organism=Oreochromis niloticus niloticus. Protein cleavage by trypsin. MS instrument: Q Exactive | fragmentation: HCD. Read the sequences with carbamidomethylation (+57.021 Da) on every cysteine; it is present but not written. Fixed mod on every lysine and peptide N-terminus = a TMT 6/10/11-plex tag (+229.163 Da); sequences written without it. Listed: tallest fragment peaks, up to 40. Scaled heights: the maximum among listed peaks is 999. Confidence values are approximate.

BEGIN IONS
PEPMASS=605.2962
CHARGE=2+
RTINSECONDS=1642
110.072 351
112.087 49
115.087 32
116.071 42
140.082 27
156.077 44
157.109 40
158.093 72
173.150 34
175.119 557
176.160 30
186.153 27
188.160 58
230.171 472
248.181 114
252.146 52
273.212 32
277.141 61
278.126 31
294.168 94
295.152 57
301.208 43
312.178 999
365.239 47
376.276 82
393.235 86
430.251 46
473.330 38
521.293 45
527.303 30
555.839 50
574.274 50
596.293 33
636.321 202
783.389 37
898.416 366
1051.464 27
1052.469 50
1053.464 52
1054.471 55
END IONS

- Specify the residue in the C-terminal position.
  Arginine (R)

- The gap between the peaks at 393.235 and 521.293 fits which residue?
  They sit 128.058 apart, and that matches glutamine (Q) (residue mass 128.059).

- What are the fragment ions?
  y1 +R = 175.12, y2 +H = 312.18, y4 +FD = 574.27, b1 +Y = 393.24, b2 +Q = 521.29, b3 +D = 636.32, b4 +F = 783.39, b5 +D = 898.42, y1-H2O = 157.11, y1-NH3 = 158.09, y2-H2O = 294.17, y2-NH3 = 295.15, a1 = 365.24, precursor-H2O++ = 596.29, H immonium = 110.07, R-NH3 immonium = 112.09, cleaved tag = 230.17

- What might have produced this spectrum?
  YQDFDHR
Match confidence: 99%

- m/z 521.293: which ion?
  m/z 521.293 corresponds to b2, i.e. the first 2 residues (YQ), charge 1+.

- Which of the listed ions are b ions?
  b1, b2, b3, b4 and b5.

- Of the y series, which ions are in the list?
  y1, y2 and y4.